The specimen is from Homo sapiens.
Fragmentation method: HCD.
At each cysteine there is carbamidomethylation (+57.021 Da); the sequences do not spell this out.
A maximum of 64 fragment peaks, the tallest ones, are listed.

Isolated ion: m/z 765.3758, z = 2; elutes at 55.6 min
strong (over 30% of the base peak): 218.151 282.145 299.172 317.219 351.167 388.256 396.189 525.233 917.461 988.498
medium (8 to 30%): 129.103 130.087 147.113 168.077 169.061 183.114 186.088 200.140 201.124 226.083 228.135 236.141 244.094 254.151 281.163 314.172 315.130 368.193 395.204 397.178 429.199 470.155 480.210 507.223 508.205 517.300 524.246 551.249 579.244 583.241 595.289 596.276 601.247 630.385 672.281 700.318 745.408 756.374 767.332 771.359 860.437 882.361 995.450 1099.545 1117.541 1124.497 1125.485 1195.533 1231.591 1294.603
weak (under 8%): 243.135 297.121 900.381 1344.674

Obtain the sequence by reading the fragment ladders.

The uncharged mass of the precursor at m/z 765.3758 (2+) is 1528.737 Da.

y-ion series, C-terminus onward, starting at 19.018 (water plus a proton):
y1 147.113: +128.095 = K
y2 218.151: +71.038 = A
y3 317.219: +99.068 = V
y4 388.256: +71.037 = A
y5 517.300: +129.044 = E
y6 630.385: +113.085 = L/I
y7 745.408: +115.023 = D
y8 860.437: +115.029 = D
y9 917.461: +57.024 = G
y10 988.498: +71.037 = A
y11 1117.541: +129.043 = E
y12 1231.591: +114.050 = N
y13 1344.674: +113.083 = L/I
From the final y ion to the full peptide (MH+): 185.07 = a gap, perhaps A + N, or G + Q

b series (read from the N-terminus; start 1.007, a proton):
b2 186.088: +185.081 = a gap, perhaps A + N, or G + Q
b3 299.172: +113.084 = L/I

From these steps alone: (185.081 Da)LNEAGDDLEAVAK. Mass does not tell L from I, so L stands for either.

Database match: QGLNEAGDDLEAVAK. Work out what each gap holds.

185.081 Da is QG, whose residues add up to 185.080.
Total: 1528.737 Da calculated, 1528.737 Da from the precursor.

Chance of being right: 99%
Fragment matches: 147.113 is y1, 218.151 is y2, 317.219 is y3, 388.256 is y4, 517.300 is y5, 630.385 is y6, 745.408 is y7, 860.437 is y8, 917.461 is y9, 988.498 is y10, 1117.541 is y11, 1231.591 is y12, 1344.674 is y13, 186.088 is b2, 299.172 is b3, 129.103 is y1-H2O, 130.087 is y1-NH3, 200.140 is y2-H2O, 201.124 is y2-NH3, 168.077 is b2-H2O, 169.061 is b2-NH3, 281.163 is b3-H2O, 282.145 is b3-NH3, 395.204 is b4-H2O, 396.189 is b4-NH3, 524.246 is b5-H2O, 525.233 is b5-NH3, 595.289 is b6-H2O, 596.276 is b6-NH3, 767.332 is b8-H2O, 882.361 is b9-H2O, 995.450 is b10-H2O, 1124.497 is b11-H2O, 1195.533 is b12-H2O, 1294.603 is b13-H2O, 756.374 is parent-H2O^2, 226.083 is NE-H2O internal, 228.135 is LN internal, 243.135 is LE internal, 244.094 is NE internal, 297.121 is NEA-H2O internal, 314.172 is LEA internal, 315.130 is NEA internal, 429.199 is DLEA internal